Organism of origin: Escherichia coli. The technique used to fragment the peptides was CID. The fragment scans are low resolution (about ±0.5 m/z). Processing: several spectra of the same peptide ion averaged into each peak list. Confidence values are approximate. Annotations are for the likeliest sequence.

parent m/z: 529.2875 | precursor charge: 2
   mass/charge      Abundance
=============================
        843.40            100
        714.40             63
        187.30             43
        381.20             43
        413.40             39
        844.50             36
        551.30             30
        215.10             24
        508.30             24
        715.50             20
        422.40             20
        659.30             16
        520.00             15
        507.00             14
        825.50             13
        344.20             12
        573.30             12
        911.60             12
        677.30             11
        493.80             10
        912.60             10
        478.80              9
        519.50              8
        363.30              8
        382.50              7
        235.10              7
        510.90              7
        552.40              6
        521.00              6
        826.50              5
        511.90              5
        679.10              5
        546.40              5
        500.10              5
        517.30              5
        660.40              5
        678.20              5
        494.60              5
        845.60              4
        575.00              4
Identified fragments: 381.20 y3 +PHK | 551.30 y5 +GL | 714.40 y6 +Y | 843.40 y7 +E | 422.40 y7++ | 478.80 y8++ +L | 215.10 b2 +TL | 344.20 b3 +E | 677.30 b6 +YGL | 413.40 y7-H2O++ | 659.30 b6-H2O | 187.30 a2 | 552.40 y5 iso1 | 660.40 b6-H2O iso1 | 678.20 b6 iso1 | 715.50 y6 iso1 | 844.50 y7 iso1
Matches:
1. TLEYGLPHK (prob. 0.99)
Modifications: none; Source protein: Mannitol-1-phosphate 5-dehydrogenase (mtlD, P09424); Residues: 314-322; Order not fixed by the main ion series: G5-L6, P7-K9